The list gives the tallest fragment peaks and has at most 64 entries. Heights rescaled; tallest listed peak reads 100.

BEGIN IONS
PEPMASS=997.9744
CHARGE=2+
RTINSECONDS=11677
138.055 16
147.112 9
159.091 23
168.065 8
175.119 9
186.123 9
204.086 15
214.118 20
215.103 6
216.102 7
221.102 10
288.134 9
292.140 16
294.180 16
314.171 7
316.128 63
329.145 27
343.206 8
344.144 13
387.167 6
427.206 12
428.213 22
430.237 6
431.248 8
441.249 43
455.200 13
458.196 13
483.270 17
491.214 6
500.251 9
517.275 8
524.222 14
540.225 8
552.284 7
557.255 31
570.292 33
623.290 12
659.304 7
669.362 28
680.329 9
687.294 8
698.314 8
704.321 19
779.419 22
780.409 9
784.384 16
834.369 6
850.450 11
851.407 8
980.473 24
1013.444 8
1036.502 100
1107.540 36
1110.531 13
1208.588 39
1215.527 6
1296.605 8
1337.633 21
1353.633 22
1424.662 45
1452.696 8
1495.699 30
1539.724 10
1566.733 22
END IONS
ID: WEIAASETAPTSAYSSPAR
Posterior probability: 99%
Mods: none | Monoisotopic mass: 1993.9381 Da | Intensity explained: 42% | Bonds covered: 13 of 18 | Protein match: Heat shock 70 kDa protein 12A (HSPA12A, A0A2R8NFT6) | Protein's organism: Callithrix jacchus | Observed mass: 1993.934 Da | Residues the ladder does not order: W1-E2, P10-A13, P17-A18
Identified fragments: 159.091 immonium W; 175.119 y(1); 288.134 a(2); 314.171 EIA internal; 316.128 b(2); 343.206 y(3); 430.237 y(4); 500.251 b(4); 517.275 y(5); 680.329 y(6); 704.321 y(14)-NH3(2+); 1036.502 y(10); 1107.540 y(11); 1208.588 y(12); 1337.633 y(13); 1424.662 y(14); 1495.699 y(15); 1566.733 y(16)

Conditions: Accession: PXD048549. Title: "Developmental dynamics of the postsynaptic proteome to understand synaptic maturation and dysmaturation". Species listed for the study: Callithrix jacchus and Mus musculus. Experimental condition: health: normal; time: adult; extract: postsynaptic density fraction. Proteolysis was carried out with trypsin. Data were collected with HCD fragmentation on Q Exactive HF-X.